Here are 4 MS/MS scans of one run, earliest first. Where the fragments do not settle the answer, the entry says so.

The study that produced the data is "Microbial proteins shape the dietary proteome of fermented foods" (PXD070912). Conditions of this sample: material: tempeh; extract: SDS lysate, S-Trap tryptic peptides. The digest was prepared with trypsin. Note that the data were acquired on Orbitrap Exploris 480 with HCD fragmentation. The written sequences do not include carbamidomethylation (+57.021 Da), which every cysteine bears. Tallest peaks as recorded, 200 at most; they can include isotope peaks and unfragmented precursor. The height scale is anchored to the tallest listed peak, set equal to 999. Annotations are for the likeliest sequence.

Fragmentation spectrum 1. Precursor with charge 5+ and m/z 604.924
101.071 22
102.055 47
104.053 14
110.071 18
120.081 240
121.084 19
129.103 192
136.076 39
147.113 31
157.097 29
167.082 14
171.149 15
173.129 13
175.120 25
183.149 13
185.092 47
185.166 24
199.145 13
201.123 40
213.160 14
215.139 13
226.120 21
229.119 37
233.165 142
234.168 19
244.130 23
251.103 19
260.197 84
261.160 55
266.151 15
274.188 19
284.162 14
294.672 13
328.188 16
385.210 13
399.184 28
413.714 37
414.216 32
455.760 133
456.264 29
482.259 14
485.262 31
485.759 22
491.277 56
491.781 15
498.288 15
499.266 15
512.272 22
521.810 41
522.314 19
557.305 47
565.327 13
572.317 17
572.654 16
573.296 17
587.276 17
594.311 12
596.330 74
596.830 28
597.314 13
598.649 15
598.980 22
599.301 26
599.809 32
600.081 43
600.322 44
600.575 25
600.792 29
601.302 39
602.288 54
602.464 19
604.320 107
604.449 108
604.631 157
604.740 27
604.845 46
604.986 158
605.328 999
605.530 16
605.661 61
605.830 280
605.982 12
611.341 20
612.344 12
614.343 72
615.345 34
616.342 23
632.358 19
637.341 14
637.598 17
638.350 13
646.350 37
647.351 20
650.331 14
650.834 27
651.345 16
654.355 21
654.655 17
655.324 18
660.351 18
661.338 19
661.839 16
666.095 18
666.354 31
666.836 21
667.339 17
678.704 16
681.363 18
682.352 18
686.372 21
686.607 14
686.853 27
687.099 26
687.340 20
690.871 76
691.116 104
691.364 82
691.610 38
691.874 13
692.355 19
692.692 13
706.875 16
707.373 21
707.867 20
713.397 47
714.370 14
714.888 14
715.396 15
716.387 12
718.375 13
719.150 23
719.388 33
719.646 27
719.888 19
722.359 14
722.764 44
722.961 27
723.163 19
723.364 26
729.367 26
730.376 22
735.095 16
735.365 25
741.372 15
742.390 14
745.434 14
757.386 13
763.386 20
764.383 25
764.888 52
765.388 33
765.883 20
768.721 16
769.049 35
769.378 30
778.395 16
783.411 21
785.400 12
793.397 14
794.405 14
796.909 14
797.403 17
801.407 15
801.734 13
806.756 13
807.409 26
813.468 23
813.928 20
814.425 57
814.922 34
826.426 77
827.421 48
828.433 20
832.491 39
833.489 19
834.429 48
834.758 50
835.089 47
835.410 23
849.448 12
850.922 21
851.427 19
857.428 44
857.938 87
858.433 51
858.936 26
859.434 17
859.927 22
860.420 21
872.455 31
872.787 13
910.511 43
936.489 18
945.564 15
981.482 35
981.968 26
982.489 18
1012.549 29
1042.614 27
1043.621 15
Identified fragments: y1 +K at 147.11; y2 +I at 260.20; y5 +EKD at 632.36; y8 +LSI at 945.56; y9 +P at 1042.61; y9^2+ at 521.81; y10^2+ +S at 565.33; y22^3+ at 806.76; y23^3+ +K at 849.45; b2 +FL at 261.16; b6 at 718.38; b14^2+ at 796.91; y1-H2O at 129.10; b7-H2O at 757.39; b18-NH3^2+ at 981.48; a2 at 233.17; LVD internal at 328.19; SPLS internal at 385.21; Imm-E at 102.06; Imm-F at 120.08; Imm-Y at 136.08; Imm-F 13C at 121.08; a2 13C at 234.17; y9^2+ 13C at 522.31; y9 13C at 1043.62
Proposed peptides:
1. FLVDKDGNVVDRYAPTTSPLSIEKDIK: uncertain, 60%
2. another sequence or form: uncertain, 40%

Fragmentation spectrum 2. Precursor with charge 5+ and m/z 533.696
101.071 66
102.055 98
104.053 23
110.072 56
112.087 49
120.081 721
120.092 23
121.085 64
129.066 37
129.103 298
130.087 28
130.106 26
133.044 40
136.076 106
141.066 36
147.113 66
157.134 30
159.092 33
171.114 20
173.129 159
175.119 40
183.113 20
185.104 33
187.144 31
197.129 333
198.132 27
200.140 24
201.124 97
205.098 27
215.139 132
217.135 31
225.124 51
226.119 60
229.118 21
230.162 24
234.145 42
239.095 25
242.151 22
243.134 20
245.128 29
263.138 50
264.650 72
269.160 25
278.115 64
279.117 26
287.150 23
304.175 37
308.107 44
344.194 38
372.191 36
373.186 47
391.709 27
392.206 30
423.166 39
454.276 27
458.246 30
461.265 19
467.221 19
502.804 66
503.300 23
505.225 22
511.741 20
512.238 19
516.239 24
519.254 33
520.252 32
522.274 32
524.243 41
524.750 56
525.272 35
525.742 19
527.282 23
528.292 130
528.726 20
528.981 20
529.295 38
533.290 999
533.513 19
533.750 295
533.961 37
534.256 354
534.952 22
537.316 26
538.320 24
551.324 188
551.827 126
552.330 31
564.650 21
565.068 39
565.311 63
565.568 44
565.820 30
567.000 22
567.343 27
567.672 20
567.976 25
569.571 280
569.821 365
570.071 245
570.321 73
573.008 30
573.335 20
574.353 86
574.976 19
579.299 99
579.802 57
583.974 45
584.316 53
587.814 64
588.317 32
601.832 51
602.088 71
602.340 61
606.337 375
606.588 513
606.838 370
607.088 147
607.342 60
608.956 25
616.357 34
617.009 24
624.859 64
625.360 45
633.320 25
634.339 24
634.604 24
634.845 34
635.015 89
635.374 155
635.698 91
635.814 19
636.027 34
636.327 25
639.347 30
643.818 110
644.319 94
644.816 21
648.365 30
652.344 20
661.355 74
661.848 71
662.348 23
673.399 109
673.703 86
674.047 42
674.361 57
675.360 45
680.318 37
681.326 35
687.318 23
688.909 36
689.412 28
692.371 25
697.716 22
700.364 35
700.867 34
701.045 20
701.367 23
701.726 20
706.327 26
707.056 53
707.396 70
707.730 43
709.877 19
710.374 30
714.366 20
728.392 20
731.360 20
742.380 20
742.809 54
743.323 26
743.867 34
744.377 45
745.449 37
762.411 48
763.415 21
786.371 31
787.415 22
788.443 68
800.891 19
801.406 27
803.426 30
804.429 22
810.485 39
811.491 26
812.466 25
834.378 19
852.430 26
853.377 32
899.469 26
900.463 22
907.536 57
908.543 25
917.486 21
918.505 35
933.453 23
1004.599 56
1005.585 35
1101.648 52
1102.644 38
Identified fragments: y1 +K at 147.11; y2 +S at 234.15; y4 +QV at 461.27; y5 +I at 574.35; y7 +HV at 810.49; y8 +P at 907.54; y8^2+ at 454.28; y9 +P at 1004.60; y9^2+ at 502.80; y10 +P at 1101.65; y10^2+ at 551.32; y11^2+ +F at 624.86; y12^2+ +K at 688.91; y13^2+ +L at 745.45; y15^3+ +QV at 573.01; y19^3+ at 707.06; b2 +EL at 243.13; b18^3+ at 697.72; y1-H2O at 129.10; y1-NH3 at 130.09; y11-NH3^2+ at 616.36; b2-H2O at 225.12; b3-H2O at 372.19; b4-H2O at 528.29; b4-H2O^2+ at 264.65; b6-H2O at 744.38; b6-NH3^2+ at 373.19; b11-H2O^2+ at 635.81; b11-NH3^2+ at 636.33; b12-NH3^2+ at 700.36; a1 at 102.06; a2 at 215.14; FRTD internal at 520.25; Imm-Q at 101.07; Imm-H at 110.07; Imm-R-NH3 at 112.09; Imm-F at 120.08; Imm-F 13C at 121.09; y1-H2O 13C at 130.11; b4-H2O 13C at 529.30; y10^2+ 13C at 551.83; y10^2+ 13C2 at 552.33; y11^2+ 13C at 625.36; y12^2+ 13C at 689.41; b12-NH3^2+ 13C at 700.87; b12-NH3^2+ 13C2 at 701.37; y19^3+ 13C at 707.40; y19^3+ 13C2 at 707.73; y7 13C at 811.49; y8 13C at 908.54; y10 13C at 1102.64
Proposed peptides:
1. ELFRTDGEQVLKFPPPHVIQVSK: secure, 99%
Theoretical neutral mass: 2663.4435 Da | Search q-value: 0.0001

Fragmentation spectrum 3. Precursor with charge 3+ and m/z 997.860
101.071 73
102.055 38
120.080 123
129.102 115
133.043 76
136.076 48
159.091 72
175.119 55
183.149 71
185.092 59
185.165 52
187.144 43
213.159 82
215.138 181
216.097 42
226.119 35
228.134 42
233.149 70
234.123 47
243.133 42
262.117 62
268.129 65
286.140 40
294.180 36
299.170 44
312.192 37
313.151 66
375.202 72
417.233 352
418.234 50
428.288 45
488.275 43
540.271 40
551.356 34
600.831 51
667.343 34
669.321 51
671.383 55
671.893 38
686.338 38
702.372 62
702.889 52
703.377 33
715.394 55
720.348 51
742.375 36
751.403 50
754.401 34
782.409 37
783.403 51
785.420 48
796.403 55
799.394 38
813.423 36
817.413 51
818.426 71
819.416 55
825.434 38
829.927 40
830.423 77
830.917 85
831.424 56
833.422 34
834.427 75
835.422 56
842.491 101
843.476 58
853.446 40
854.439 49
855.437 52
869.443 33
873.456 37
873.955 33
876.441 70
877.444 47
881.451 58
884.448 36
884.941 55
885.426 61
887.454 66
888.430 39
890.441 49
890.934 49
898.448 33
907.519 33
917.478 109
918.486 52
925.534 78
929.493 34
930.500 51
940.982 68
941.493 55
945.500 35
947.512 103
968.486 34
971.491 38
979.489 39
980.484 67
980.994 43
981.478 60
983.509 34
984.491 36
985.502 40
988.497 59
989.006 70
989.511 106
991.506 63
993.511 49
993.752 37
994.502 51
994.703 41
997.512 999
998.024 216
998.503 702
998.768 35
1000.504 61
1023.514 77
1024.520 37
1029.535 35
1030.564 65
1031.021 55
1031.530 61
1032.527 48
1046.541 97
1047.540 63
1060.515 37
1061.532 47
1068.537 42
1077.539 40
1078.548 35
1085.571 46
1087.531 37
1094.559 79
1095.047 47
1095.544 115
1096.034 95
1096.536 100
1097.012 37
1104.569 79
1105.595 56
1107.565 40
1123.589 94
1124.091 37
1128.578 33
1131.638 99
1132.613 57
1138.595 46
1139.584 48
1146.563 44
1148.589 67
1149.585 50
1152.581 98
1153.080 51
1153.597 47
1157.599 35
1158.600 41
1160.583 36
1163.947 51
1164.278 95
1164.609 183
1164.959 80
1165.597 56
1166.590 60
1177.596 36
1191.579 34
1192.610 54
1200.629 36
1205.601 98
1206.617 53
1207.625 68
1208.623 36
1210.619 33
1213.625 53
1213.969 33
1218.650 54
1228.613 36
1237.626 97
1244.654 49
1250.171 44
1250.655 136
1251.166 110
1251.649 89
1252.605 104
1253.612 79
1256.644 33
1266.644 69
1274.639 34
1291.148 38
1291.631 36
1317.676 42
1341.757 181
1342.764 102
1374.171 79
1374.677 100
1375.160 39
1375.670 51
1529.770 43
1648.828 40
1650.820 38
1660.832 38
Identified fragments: y2 +TI at 233.15; y4 +PS at 417.23; y5 +A at 488.28; y8 +KDS at 818.43; y9 +V at 917.48; y10 +I at 1030.56; y11 +T at 1131.64; y13 +PI at 1341.76; y13^2+ at 671.38; y14^2+ +C at 751.40; y16^2+ +AS at 830.42; y17^2+ +N at 887.45; y21^2+ at 1104.57; b2 +VL at 213.16; b9 at 947.51; b12 +VTA at 1218.65; b16 at 1650.82; y2-H2O at 215.14; y21-H2O^2+ at 1095.54; y22-H2O^2+ at 1152.58; b6-H2O at 551.36; b9-H2O at 929.49; b9-NH3 at 930.50; b23-NH3^2+ at 1200.63; a2 at 185.17; PST-H2O internal at 268.13; PST internal at 286.14; PIT-H2O internal at 294.18; PIT internal at 312.19; Imm-C(cam) at 133.04; Imm-Y at 136.08; y4 13C at 418.23; y16^2+ 13C at 830.92; y16^2+ 13C2 at 831.42; y9 13C at 918.49; y22-H2O^2+ 13C at 1153.08; y13 13C at 1342.76
Proposed peptides:
1. VLLGSVTNYVTANASCPITIVKDSAPSTI: secure, 99%
Theoretical neutral mass: 2990.5634 Da | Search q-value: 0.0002

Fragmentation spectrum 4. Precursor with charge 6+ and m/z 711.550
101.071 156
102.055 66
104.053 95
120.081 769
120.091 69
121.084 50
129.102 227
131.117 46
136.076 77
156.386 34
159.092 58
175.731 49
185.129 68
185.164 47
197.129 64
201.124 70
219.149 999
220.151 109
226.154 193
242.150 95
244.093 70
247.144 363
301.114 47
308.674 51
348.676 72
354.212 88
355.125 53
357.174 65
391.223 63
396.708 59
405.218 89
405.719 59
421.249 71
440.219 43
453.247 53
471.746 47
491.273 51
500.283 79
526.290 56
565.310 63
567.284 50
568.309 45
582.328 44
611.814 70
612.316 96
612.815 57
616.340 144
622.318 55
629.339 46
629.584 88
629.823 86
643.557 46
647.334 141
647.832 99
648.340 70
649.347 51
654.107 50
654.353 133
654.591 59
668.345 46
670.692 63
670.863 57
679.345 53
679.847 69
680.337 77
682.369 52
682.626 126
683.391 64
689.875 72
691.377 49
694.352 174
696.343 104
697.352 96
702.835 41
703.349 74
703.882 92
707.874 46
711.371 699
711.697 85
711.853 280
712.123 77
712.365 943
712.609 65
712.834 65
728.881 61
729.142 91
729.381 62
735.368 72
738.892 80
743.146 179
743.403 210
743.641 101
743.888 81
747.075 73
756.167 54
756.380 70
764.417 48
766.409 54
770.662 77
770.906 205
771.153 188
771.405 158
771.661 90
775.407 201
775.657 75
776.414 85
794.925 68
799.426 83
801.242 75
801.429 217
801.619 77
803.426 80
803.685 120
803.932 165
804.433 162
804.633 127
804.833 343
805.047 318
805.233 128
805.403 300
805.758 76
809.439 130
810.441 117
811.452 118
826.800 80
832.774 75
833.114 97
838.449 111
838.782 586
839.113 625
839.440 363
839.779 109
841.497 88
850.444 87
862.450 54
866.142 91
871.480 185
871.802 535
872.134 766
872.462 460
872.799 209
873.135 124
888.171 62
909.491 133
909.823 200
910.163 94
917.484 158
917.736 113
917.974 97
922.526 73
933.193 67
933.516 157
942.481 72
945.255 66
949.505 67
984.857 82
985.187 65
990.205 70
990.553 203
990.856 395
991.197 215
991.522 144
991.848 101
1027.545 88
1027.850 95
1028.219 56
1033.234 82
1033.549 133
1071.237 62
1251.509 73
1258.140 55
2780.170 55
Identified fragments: y6 at 616.34; y6^2+ at 308.67; y8 +PK at 841.50; y8^2+ at 421.25; y10^2+ +GT at 500.28; y13^2+ +DEN at 679.35; y14^2+ +V at 728.88; y18^3+ at 647.33; y24^3+ at 838.45; y25^3+ +V at 871.48; y29^3+ at 990.21; y37^6+ at 654.35; b2 +FV at 247.14; b7 at 811.45; b8 +M at 942.48; b8^2+ at 471.75; y10-H2O^2+ at 491.27; b20-H2O^2+ at 1033.55; a2 at 219.15; GDA internal at 244.09; QGD internal at 301.11; PKQ internal at 354.21; GDAI internal at 357.17; PKQPN internal at 565.31; Imm-Q at 101.07; Imm-E at 102.06; Imm-M at 104.05; Imm-F at 120.08; Imm-F 13C at 121.08; a2 13C at 220.15; y13^2+ 13C at 679.85; y14^2+ 13C at 729.38
Proposed peptides:
1. FVPKQPNMILQGDAIVTSSGKLQLNKVDENGTPKPSSLGR: probable, 90%
Theoretical neutral mass: 4263.2685 Da | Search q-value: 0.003